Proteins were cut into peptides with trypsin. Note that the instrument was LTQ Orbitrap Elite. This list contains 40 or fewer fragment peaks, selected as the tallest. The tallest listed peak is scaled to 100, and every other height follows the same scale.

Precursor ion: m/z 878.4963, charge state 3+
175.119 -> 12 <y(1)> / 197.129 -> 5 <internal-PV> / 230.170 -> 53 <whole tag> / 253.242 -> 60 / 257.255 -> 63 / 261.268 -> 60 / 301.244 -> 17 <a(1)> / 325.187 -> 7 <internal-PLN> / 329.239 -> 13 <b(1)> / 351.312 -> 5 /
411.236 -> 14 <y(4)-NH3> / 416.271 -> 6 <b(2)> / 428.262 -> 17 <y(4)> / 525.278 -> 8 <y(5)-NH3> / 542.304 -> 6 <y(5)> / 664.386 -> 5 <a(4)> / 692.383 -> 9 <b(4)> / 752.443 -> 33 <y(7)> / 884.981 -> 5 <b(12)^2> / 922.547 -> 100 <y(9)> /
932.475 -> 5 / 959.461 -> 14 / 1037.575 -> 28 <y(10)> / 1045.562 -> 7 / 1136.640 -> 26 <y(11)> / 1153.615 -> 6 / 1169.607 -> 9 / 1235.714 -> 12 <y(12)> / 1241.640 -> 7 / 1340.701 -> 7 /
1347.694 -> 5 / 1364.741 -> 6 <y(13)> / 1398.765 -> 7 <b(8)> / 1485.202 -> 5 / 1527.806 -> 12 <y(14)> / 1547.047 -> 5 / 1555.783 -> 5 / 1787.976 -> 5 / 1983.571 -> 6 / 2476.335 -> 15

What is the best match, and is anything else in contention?
(+229.16)-VSFEGK(+229.16)YEVVDGLPLNPVGR (prob. 99%)

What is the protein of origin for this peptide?
ADP-ribose pyrophosphatase (MGAL_10B033370, A0A8B6BNP6), residues 139 to 158.

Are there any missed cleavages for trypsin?
1; cleavage was missed after K6.

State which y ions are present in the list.
y1, y4, y5, y7, y9, y10, y11, y12, y13 and y14.

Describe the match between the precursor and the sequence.
Taking 878.4950 as the calculated m/z, the error equals +1.5 ppm.